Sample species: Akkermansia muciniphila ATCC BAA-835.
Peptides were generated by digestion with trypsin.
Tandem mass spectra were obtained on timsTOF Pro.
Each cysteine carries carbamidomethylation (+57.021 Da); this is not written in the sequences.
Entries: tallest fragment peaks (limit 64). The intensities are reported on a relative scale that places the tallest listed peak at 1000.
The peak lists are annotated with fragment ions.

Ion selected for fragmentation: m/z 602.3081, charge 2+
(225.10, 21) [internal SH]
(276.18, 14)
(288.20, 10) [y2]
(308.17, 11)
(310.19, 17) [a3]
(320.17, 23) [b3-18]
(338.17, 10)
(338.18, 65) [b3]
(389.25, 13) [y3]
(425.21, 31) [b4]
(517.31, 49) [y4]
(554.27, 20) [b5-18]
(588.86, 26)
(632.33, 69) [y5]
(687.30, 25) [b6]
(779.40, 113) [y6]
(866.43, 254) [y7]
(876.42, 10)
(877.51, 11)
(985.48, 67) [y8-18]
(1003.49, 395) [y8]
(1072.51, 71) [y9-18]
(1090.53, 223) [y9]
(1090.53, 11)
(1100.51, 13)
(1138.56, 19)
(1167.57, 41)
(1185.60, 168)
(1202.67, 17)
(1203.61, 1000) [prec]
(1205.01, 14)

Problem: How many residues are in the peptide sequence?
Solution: The peptide has 10 residues.

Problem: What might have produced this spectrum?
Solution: LSHSFDQTLR (confidence 99%)

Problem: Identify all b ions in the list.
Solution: b3, b4 and b6.

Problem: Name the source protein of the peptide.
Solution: Uncharacterized protein (Amuc_1412, B2UKW2), residues 115 to 124.